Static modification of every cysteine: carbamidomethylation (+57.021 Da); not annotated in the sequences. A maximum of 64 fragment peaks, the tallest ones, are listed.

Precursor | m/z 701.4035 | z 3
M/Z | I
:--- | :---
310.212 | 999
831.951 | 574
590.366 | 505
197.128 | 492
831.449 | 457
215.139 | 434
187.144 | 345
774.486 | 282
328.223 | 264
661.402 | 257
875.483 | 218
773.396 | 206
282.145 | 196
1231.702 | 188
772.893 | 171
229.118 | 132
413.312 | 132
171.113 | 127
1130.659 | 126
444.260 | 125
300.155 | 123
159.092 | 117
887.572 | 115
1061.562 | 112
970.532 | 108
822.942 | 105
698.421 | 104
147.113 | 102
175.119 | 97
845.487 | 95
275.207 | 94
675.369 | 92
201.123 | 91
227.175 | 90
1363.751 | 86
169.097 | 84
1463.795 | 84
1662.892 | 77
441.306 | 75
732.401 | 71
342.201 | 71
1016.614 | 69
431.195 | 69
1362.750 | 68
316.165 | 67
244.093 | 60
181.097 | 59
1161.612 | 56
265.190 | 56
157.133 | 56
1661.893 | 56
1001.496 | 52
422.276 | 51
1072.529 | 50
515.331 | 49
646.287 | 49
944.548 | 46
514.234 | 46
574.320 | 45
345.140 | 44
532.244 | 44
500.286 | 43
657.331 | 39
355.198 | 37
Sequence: ITLIPTTMTNELLAPAFKK
Posterior probability: 99%
Also possible: none found
Modified residues: none; Chemical formula: C97H164N22O27S; Calculated monoisotopic mass: 2101.1857 Da; Mass error: +1.4 ppm; Matched intensity: 75%; Cleavages seen: 15 of 18; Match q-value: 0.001; Precursor neutral mass: 2101.189 Da
Annotation: 310.212 (b3-H2O), 831.951 (y15++ M+1), 590.366 (y5), 197.128 (b2-H2O), 831.449 (y15++), 215.139 (b2), 187.144 (a2), 774.486 (y7), 328.223 (b3), 661.402 (y6), 282.145 (int PTT-H2O), 1231.702 (y11), 413.312 (a4), 1130.659 (y10), 444.260 (int PAFK), 300.155 (int PTT), 887.572 (y8), 822.942 (y15-NH3++), 147.113 (y1), 275.207 (y2), 227.175 (int LI), 1363.751 (y12 M+1), 169.097 (int AP), 1463.795 (y13), 1662.892 (y15 M+1), 441.306 (b4), 732.401 (y13++), 1016.614 (y9), 431.195 (int PTTM), 1362.750 (y12), 316.165 (int PAF), 244.093 (int NE), 1661.893 (y15), 422.276 (y3), 646.287 (int PTTMTN), 345.140 (int TNE), 532.244 (int PTTMT)

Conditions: The protease used was trypsin. Data were collected on Q Exactive HF.